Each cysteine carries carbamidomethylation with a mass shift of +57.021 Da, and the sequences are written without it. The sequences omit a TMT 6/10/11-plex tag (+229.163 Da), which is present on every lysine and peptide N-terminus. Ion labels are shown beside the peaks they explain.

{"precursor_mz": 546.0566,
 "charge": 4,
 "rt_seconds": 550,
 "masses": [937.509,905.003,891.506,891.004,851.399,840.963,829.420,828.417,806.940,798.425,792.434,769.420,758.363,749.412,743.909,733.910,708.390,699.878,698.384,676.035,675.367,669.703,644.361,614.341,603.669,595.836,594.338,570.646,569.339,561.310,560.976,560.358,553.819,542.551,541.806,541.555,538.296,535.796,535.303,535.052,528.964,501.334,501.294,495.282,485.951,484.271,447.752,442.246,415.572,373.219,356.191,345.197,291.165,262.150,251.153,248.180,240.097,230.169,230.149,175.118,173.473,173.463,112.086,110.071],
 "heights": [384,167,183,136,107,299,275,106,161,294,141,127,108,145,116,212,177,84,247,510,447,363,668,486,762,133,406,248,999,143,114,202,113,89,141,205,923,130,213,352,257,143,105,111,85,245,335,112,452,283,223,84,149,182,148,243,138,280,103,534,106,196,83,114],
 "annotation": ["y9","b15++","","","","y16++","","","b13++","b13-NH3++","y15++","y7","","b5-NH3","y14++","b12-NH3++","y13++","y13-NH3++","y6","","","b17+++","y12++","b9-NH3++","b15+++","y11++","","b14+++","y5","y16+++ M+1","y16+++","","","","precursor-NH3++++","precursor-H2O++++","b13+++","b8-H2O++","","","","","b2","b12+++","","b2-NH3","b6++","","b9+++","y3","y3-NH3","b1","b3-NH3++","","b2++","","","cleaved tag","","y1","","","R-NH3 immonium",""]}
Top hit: DRPPAQPPRPAAEPVPTR - 99%
PTMs: only the fixed ones
Chemical formula: C93[13C]4H158N29[15N]O27
Mass error: -2.0 ppm
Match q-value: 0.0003
Protein's organism: Chaetomium thermophilum

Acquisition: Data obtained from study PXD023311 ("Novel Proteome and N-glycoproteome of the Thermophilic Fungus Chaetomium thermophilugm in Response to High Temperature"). The sample comes from Thermochaetoides thermophila. Conditions of this sample: strain: CGMCC 3.17990; material: mycelium; medium: CCM medium; time: 3 days growth; temperature: 30, 50 and 55 °C mixed in one TMT set; fraction: 4. Digested with trypsin. Instrument and fragmentation method: Q Exactive Plus, HCD.